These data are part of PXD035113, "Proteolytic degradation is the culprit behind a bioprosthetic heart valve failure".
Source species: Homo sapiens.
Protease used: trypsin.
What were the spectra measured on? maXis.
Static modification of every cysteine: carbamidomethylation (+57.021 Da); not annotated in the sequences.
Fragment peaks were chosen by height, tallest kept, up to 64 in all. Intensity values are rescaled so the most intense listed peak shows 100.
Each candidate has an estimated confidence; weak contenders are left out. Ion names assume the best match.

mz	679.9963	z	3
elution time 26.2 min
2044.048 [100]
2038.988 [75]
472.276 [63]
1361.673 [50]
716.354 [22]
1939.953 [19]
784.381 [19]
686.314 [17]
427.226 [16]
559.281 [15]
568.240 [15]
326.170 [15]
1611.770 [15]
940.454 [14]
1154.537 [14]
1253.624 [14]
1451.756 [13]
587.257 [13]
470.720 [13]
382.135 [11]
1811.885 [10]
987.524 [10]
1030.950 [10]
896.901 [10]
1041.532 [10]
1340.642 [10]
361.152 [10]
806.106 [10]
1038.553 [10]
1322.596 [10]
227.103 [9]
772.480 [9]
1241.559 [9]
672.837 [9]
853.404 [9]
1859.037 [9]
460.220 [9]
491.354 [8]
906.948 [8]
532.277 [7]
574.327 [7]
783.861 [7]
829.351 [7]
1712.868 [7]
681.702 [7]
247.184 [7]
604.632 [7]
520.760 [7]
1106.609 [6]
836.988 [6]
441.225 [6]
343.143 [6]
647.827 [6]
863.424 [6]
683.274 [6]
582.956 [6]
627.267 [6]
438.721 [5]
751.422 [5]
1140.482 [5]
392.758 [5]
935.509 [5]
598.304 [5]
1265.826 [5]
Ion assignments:
y4+: 472.276
y6+: 716.354
b6+: 686.314
b4+: 427.226
b3+: 326.170
y14+: 1611.770
y8+: 940.454
y10+: 1154.537
y11+: 1253.624
y13+: 1451.756
b5+: 587.257
y8++: 470.720
int HED: 382.135
y16+: 1811.885
b16++: 896.901
int VTC: 361.152
b2+: 227.103
y7+: 853.404
int VTCV: 460.220
b14++: 783.861
y16+++: 604.632
int VTC-H2O: 343.143
Peptide call: PEVTCVVVDVSHEDPEVK
Probability correct: 99%
Other candidates: none in contention
Modifications: only the fixed ones
Calculated monoisotopic mass: 2036.9725 Da
Mass error: -2.6 ppm
Explained intensity: 37%
Bonds covered: 12 of 17
Observed mass: 2036.967 Da
Specificity: one end was not made by the enzyme
Residues whose order the peaks leave open: P1-E2, D9-V10, E13-D14, P15-E16, V17-K18